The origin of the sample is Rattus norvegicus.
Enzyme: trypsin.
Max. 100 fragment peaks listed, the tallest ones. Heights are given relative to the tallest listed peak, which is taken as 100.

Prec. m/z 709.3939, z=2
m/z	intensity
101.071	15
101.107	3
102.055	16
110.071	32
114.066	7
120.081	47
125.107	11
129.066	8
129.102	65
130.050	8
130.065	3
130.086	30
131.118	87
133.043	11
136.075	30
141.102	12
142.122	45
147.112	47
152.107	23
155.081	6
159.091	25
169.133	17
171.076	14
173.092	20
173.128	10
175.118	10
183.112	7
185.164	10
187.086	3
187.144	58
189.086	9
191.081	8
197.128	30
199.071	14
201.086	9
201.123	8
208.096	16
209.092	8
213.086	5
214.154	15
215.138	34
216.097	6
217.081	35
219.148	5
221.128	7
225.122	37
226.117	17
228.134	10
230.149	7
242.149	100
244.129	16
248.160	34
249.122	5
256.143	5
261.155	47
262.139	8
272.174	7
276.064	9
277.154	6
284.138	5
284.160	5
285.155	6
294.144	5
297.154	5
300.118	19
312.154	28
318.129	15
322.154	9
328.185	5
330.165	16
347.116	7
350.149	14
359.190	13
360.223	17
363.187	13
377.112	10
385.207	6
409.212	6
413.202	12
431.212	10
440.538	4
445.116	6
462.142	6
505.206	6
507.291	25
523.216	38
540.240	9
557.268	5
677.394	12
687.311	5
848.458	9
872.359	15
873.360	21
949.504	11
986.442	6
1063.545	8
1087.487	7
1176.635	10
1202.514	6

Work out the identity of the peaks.
y1: 147.11
y2: 261.16
y3: 360.22
y4: 507.29
y6: 677.39
y8: 848.46
y9: 949.50
y10: 1063.55
y11: 1176.64
b2: 242.15
y1-H2O: 129.10
y1-NH3: 130.09
y2-NH3: 244.13
b2-NH3: 225.12
a2: 214.15
internal NGL: 285.16
Q immonium: 101.07
K immonium: 101.11
F immonium: 120.08

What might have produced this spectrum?
LQLNTGNGLFVNK - near certain

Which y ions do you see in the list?
y1, y2, y3, y4, y6, y8, y9, y10 and y11.